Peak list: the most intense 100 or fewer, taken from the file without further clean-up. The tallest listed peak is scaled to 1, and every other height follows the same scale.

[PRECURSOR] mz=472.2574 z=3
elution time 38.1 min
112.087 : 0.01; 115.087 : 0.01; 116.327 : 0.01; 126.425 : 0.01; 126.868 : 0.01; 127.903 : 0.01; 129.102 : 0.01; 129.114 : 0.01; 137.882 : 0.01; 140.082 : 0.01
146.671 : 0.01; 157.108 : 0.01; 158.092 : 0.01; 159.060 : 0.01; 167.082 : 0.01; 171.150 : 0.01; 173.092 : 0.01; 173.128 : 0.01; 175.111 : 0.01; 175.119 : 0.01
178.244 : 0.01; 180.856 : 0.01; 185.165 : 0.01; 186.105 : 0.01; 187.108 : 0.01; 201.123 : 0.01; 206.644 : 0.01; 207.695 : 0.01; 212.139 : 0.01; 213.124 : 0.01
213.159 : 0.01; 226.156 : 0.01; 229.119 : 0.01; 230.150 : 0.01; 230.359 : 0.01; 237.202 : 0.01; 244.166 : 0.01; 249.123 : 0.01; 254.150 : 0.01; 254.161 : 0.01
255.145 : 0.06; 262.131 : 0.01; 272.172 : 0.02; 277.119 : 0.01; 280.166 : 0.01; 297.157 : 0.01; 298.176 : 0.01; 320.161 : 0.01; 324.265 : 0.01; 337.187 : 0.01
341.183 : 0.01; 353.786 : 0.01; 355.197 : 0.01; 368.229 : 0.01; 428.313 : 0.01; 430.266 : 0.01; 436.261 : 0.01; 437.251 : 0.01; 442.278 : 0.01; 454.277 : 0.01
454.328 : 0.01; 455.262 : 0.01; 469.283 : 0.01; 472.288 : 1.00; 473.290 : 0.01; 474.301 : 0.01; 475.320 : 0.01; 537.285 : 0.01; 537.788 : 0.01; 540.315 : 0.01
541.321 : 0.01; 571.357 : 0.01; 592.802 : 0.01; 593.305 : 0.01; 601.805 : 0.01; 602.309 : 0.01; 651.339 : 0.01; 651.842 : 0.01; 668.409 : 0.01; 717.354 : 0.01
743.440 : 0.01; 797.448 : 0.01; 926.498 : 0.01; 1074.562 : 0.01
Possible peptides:
* IVEFEEKPAQPK: 90%
Modifications: none; Chemical formula: C65H103N15O20; Calculated mass: 1413.7504 Da; Bonds covered: 8 of 11; Source protein: Glucose-1-phosphate adenylyltransferase (glgC, Q97QS7); Location: 174-185; Species: Streptococcus pneumoniae; Observed mass: 1413.750 Da
Fragment ions: 129.102 [y1-H2O]; 185.165 [a2]; 213.159 [b2]; 226.156 [y2-H2O]; 244.166 [y2]; 355.197 [y3-NH3]; 537.285 [y9++]; 537.788 [y9++ isotope]; 540.315 [y5]; 541.321 [y5 isotope]; 592.802 [y10-H2O++]; 593.305 [y10-H2O++ isotope]; 601.805 [y10++]; 602.309 [y10++ isotope]; 651.339 [y11++]; 651.842 [y11++ isotope]; 668.409 [y6]; 797.448 [y7]; 926.498 [y8]

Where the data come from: Source organism: Streptococcus pneumoniae. Experimental condition: strain: CCUG 17113; material: intact cells (surface-shaved peptides); medium: Columbia agar with 5% horse blood; time: 18 h (stationary phase); extract: trypsin surface shaving; method: Orbitrap Fusion Lumos, DDA. The proteins were cleaved with trypsin.